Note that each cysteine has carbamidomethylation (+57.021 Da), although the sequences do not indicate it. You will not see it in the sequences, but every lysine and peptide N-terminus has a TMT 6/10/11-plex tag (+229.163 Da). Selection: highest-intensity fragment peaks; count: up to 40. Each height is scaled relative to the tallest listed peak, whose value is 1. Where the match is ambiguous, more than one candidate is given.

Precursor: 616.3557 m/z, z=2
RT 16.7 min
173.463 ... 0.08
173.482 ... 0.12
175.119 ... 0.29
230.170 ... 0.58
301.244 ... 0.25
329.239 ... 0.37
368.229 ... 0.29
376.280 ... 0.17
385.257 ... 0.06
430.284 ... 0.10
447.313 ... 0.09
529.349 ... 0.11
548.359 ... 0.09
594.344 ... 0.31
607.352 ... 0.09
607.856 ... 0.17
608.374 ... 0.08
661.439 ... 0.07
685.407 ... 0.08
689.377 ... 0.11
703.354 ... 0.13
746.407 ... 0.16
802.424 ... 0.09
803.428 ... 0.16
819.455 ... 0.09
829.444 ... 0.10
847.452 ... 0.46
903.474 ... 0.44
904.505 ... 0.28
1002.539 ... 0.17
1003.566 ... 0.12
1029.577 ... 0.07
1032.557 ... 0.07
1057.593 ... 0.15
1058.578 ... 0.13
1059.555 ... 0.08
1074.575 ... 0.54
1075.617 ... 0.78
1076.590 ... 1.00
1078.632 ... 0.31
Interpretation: VTVCGTPLR (99%)
Mods: only the fixed ones | Chemical formula: C50[13C]4H95N14[15N]O15S | Calculated monoisotopic mass: 1230.6957 Da | Precursor mass error: +0.9 ppm | Share of listed intensity explained: 44% | Precursor neutral mass: 1230.697 Da | Residues the ladder does not order: P7-L8
Labelled peaks: y1 at 175.119, y3 at 385.257, y6 at 703.354, y7 at 802.424, y8 at 903.474, b1 at 329.239, b2 at 430.284, b3 at 529.349, b4 at 689.377, b5 at 746.407, b6 at 847.452, b8 at 1057.593, y3-NH3 at 368.229, b6-H2O at 829.444, a1 at 301.244, a6 at 819.455, parent-H2O^2 at 607.352, tag ion at 230.170

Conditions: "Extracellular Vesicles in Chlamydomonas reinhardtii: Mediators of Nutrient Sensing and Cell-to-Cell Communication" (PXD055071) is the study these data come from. The sample analysed here came from Chlamydomonas reinhardtii. Recorded for this sample: material: extracellular vesicles from culture medium. Peptides were generated by digestion with trypsin. The fragmentation method was HCD, and the measurements were made on Orbitrap Fusion.